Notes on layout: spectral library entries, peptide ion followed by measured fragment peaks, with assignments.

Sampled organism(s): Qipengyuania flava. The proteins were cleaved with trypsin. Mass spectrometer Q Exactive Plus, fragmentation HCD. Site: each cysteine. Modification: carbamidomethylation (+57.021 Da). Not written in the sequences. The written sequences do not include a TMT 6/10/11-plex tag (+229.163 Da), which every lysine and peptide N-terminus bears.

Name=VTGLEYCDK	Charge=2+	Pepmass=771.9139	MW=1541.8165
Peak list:
110.071 | 6
120.081 | 2
136.076 | 4 [Imm-Y]
173.150 | 4
175.118 | 9
175.155 | 9
188.160 | 6
229.167 | 6
230.170 | 100 [tag ion]
248.180 | 10
276.167 | 8
301.243 | 30 [a1+]
329.198 | 2
329.238 | 42 [b1+]
343.254 | 2
375.272 | 2
376.226 | 2
376.275 | 66 [y1+]
386.258 | 4
401.286 | 4
430.285 | 13 [b2+]
444.304 | 4
478.301 | 4
487.306 | 12 [b3+]
490.320 | 2
491.303 | 9 [y2+]
501.276 | 2
559.326 | 10
572.404 | 7
600.389 | 14 [b4+]
648.326 | 4
651.333 | 14 [y3+]
658.391 | 6
671.390 | 4
673.370 | 30
700.460 | 2
701.437 | 5 [a5+]
729.434 | 21 [b5+]
738.393 | 3
738.904 | 30
744.446 | 16
749.905 | 4
762.408 | 4
762.908 | 7 [precursor-H2O++]
763.407 | 10 [precursor-NH3++]
814.392 | 20 [y4+]
892.502 | 8 [b6+]
943.438 | 10 [y5+]
1052.532 | 5 [b7+]
1056.520 | 4 [y6+]
1076.534 | 2
1113.541 | 13 [y7+]
1148.559 | 2
1167.555 | 23 [b8+]
1185.562 | 6
1214.587 | 30 [y8+]
1313.661 | 7
1319.688 | 3
1321.671 | 4
1367.678 | 2
1368.667 | 5
1369.684 | 5
1384.700 | 17
1385.699 | 35
Estimated probability: 0.99

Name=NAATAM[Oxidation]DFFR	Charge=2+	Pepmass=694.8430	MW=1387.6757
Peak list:
101.071 | 5
102.055 | 6
110.071 | 16
112.087 | 4 [Imm-R-NH3]
115.086 | 3
116.070 | 4
120.081 | 18 [Imm-F]
136.075 | 5
141.102 | 3
155.082 | 3
158.092 | 6 [y1-NH3+]
162.091 | 3
169.096 | 4
172.060 | 6
175.119 | 27 [y1+]
175.156 | 4
188.159 | 5
230.170 | 41 [tag ion]
232.140 | 6
248.180 | 25
275.173 | 3
301.103 | 9
305.161 | 5 [y2-NH3+]
315.258 | 4
316.218 | 6 [a1+]
343.253 | 6
344.214 | 7 [b1+]
359.690 | 4
365.235 | 5
376.275 | 11
387.252 | 4 [a2+]
415.251 | 5 [b2+]
469.255 | 20 [y3+]
486.288 | 5 [b3+]
489.359 | 3
571.338 | 4
587.328 | 4 [b4+]
617.414 | 5
638.894 | 3
654.329 | 6
658.362 | 8 [b5+]
662.339 | 3
662.844 | 100 [precursor-CH4SO++]
674.397 | 5
685.351 | 7
685.849 | 7 [precursor-H2O++]
687.333 | 4
691.372 | 4
707.422 | 3
784.468 | 3
834.972 | 4
839.390 | 2
856.437 | 13 [b7-CH4SO+]
920.425 | 4 [b7+]
981.474 | 5 [y9-CH4SO+]
1044.538 | 6
1166.547 | 4
1167.557 | 6
1168.561 | 9
1169.566 | 12
1170.555 | 5
1230.634 | 2
1231.612 | 4
1232.597 | 3
Estimated probability: 0.99

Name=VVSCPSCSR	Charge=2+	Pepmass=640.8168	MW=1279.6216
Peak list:
110.071 | 23
112.087 | 11 [Imm-R-NH3]
133.043 | 14 [Imm-C(cam)]
136.075 | 10
158.092 | 14 [y1-NH3+]
173.149 | 5
175.119 | 43 [y1+]
175.156 | 10
188.160 | 5
199.107 | 11
229.167 | 5
230.170 | 100 [tag ion]
245.124 | 12 [y2-NH3+]
248.180 | 21
256.091 | 5
301.242 | 37 [a1+]
323.233 | 11
329.238 | 60 [b1+]
345.121 | 9 [SCP internal]
376.274 | 13
386.256 | 9
391.212 | 5
405.156 | 5 [y3-NH3+]
405.224 | 9
405.557 | 11
428.305 | 22 [b2+]
504.772 | 9
515.338 | 15 [b3+]
517.280 | 11
551.334 | 6
572.396 | 5
573.397 | 5
577.288 | 5
584.345 | 11
584.677 | 29
585.011 | 45
585.345 | 15
589.238 | 18 [y5-NH3+]
595.316 | 13
606.009 | 18
606.264 | 22 [y5+]
606.348 | 11
606.675 | 5
607.845 | 20
619.318 | 4
619.804 | 5
631.812 | 27 [precursor-H2O++]
647.373 | 13 [a4+]
657.359 | 5 [b4-H2O+]
675.370 | 41 [b4+]
715.390 | 5
722.368 | 12
766.288 | 11 [y6+]
771.497 | 9
793.398 | 4
853.328 | 26 [y7+]
859.454 | 13 [b6+]
905.413 | 5
952.393 | 52 [y8+]
1051.459 | 17
1106.502 | 5 [b8+]
1122.507 | 23
1123.503 | 60
1124.503 | 68
Estimated probability: 0.99